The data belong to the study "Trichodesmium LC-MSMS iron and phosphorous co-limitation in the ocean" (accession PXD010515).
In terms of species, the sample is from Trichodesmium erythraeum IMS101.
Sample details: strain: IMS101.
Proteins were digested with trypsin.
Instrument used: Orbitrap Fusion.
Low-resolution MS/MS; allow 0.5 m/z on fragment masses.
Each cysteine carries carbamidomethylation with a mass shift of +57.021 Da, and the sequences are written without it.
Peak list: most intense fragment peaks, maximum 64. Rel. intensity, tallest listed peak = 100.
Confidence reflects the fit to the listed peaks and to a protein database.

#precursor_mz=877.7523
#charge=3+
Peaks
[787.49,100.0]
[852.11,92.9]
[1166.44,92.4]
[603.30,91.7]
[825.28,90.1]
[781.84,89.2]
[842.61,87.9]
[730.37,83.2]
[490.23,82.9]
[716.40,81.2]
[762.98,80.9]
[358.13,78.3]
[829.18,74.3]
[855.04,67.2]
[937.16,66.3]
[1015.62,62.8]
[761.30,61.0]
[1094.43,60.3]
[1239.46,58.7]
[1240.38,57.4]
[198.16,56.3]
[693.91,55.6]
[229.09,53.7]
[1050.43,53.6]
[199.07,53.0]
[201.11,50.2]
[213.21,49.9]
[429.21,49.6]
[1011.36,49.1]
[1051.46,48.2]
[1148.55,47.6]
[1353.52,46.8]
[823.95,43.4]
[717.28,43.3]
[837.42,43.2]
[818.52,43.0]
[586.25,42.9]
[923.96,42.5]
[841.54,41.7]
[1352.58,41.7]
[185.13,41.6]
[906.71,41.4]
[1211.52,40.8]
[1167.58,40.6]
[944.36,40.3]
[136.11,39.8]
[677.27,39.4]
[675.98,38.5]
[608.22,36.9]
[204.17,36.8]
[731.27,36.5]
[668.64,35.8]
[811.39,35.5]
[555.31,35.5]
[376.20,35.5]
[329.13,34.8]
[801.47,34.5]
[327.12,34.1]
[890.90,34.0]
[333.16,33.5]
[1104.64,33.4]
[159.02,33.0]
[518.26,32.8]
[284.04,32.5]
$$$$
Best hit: IDESSSYDRGELLGETYLLNGDGK [almost certain]
Modifications: none
Molecular formula: C112H175N29O44
Matched intensity: 32%
Backbone bonds with an ion: 13 of 23
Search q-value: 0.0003
From protein: Beta-ketoacyl synthase (Tery_3821, Q10Y09)
Measured neutral mass: 2630.235 Da
Labelled peaks: {"imm(Y)": 136.11, "a2": 201.11, "y2": 204.17, "b2": 229.09, "b3": 358.13, "y4": 376.20, "y5": 490.23, "y6": 603.30, "b12++": 677.27, "y7": 716.40, "y7 isotope": 717.28, "y14++": 761.30, "y19++": 1050.43, "y20++": 1094.43, "y11": 1166.44, "y11 isotope": 1167.58, "b11": 1239.46, "b11 isotope": 1240.38, "b12": 1352.58}